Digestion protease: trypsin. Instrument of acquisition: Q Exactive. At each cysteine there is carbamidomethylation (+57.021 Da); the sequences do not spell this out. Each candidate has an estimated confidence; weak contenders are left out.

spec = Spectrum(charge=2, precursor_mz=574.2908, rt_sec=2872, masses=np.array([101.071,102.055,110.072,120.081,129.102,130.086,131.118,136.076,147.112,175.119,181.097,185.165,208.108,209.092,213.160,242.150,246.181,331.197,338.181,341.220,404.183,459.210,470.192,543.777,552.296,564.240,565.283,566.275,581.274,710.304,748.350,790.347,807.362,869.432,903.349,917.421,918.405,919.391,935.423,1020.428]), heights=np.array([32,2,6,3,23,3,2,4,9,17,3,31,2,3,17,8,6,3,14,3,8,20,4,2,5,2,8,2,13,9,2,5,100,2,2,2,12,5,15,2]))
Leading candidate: VLQPENEYR
ID confidence: secure
Modifications: none
Calculated monoisotopic mass: 1146.5669 Da
Error: +0.1 ppm
Bond coverage: 6 of 8
Stretches of unproven order: V1-L2, N6-E7
Ion assignments: [(101.071, "Q immonium"), (102.055, "E immonium"), (136.076, "Y immonium"), (175.119, "y1"), (185.165, "a2"), (213.160, "b2"), (242.150, "internal LQ"), (338.181, "y2"), (341.220, "b3"), (404.183, "y6²⁺"), (459.210, "y7-H2O²⁺"), (564.240, "y4-NH3"), (565.283, "p-H2O²⁺"), (581.274, "y4"), (710.304, "y5"), (790.347, "y6-NH3"), (807.362, "y6"), (917.421, "y7-H2O"), (918.405, "y7-NH3"), (935.423, "y7")]